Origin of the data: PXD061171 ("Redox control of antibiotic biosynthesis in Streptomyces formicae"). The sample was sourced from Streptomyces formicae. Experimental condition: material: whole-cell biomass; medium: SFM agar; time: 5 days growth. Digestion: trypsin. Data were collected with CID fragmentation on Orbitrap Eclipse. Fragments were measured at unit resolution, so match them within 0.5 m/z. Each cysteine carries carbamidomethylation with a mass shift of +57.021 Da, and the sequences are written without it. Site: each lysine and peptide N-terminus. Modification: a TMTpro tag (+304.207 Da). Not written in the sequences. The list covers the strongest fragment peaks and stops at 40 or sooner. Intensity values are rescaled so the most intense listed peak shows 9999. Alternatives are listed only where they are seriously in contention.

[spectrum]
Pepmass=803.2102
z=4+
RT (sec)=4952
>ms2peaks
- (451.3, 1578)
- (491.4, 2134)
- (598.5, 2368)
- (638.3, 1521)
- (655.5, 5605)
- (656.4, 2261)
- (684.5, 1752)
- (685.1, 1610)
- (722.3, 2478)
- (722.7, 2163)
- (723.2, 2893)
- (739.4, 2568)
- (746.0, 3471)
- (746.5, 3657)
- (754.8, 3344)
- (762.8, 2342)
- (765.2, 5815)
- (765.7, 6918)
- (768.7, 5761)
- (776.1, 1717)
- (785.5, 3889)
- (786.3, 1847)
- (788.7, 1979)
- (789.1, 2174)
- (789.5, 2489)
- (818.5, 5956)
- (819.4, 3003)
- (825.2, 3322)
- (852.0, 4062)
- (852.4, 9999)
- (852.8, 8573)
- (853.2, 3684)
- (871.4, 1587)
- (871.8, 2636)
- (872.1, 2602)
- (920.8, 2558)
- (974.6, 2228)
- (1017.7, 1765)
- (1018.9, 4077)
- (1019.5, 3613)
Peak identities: 451.3 -> y(1) +K, 598.5 -> y(2) +F, 655.5 -> y(3) +G, 818.5 -> y(4) +Y, 974.6 -> y(6) +GV, 754.8 -> y(11)++, 852.4 -> b(10)++, 722.7 -> b(14)+++, 765.2 -> b(16)+++ +AG, 871.8 -> b(19)+++ +VYG, 920.8 -> b(20)+++ +F, 638.3 -> y(3)-NH3, 684.5 -> b(13)+++ or b(4)-NH3, 656.4 -> y(3) iso1, 819.4 -> y(4) iso1
Candidate sequences:
  ALPDNVQDLKPLHDAGVYGFK [firm, 99%]
Modifications: only the fixed ones
Calculated mass: 3208.8066 Da
Explained intensity: 39%
Backbone bonds with an ion: 8 of 20
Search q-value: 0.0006
Species: Streptomyces formicae
Neutral mass: 3208.812 Da
Peptide ends: one end was not made by the enzyme